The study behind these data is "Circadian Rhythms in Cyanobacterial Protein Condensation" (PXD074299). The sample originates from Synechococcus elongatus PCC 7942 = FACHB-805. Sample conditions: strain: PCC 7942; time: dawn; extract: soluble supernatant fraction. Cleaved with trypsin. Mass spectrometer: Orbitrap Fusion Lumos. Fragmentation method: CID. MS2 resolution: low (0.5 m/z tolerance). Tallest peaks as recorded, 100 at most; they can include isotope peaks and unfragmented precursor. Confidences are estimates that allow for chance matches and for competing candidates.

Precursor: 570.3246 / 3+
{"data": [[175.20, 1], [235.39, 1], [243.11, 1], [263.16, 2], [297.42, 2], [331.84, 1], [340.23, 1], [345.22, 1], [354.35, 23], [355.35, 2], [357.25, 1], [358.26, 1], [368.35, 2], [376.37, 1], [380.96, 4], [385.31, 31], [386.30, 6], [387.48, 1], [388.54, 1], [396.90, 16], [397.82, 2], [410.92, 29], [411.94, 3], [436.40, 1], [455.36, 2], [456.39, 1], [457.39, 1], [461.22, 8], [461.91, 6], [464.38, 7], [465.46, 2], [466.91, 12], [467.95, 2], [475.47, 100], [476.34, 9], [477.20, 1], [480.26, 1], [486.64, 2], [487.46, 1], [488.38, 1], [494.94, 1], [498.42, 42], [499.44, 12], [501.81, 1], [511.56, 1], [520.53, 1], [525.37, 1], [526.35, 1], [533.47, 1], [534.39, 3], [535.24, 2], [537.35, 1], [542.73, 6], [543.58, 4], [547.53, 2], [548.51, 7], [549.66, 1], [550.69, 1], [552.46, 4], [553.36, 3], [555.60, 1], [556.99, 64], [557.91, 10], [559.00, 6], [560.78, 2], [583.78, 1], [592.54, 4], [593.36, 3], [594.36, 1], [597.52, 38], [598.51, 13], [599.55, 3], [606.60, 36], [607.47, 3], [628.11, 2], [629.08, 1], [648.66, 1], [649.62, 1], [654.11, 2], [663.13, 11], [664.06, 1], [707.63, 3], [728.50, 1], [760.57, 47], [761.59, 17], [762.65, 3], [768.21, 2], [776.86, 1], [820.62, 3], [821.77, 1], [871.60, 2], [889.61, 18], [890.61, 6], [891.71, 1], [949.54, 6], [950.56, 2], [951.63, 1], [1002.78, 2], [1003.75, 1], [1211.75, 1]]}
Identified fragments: 385.31 (y3 +PIR), 498.42 (y4 +L), 597.52 (y5 +V), 760.57 (y6 +Y), 380.96 (y6^2+), 889.61 (y7 +E), 1002.78 (y8 +L), 464.38 (b2 +(tmt)-PH), 354.35 (b4^2+ +EN), 820.62 (b5 +L), 410.92 (b5^2+), 949.54 (b6 +E), 475.47 (b6^2+), 556.99 (b7^2+ +Y), 606.60 (b8^2+ +V), 663.13 (b9^2+ +L), 871.60 (y7-H2O), 654.11 (b9-H2O^2+), 386.30 (y3 13C), 465.46 (b2 13C), 499.44 (y4 13C), 598.51 (y5 13C), 761.59 (y6 13C), 821.77 (b5 13C), 890.61 (y7 13C), 950.56 (b6 13C), 1003.75 (y8 13C)
Rank 1: (tmt)-PHENLEYVLPIR
Match probability: 0.99
Could also be: none
PTMs: a TMT 6/10/11-plex tag on the N-terminus; Precursor mass error: +0.5 ppm; Share of listed intensity explained: 74%; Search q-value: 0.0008; From protein: Carboxysome shell protein CcmK2 (ccmK2, Q03511); Location: 81-92; Observed mass: 1707.952 Da